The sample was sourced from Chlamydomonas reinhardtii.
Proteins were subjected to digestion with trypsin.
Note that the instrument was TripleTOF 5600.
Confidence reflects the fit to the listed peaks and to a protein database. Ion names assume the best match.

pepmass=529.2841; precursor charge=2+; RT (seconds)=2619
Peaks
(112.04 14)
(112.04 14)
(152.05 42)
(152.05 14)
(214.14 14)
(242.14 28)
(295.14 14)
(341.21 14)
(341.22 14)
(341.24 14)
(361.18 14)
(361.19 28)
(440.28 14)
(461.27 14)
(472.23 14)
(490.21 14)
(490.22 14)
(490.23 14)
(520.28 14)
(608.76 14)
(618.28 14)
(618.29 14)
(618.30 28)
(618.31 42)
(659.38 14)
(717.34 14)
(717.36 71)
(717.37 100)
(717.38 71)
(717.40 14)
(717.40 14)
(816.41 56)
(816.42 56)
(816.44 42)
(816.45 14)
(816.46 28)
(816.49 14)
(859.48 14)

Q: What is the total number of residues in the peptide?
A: Length: 10 residues.

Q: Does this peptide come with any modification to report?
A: The answer is no.

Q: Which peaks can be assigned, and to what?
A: y3 at 361.19; y4 at 490.22; y5 at 618.29; y6 at 717.36; y7 at 816.42; b4 at 341.22; b5 at 440.28; precursor-H2O²⁺ at 520.28

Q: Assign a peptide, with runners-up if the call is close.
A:
- GAIVVQEGER | very high, 99%

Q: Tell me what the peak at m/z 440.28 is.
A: The peak at m/z 440.28 comes from b5, that is, the first 5 residues (GAIVV), charge 1+.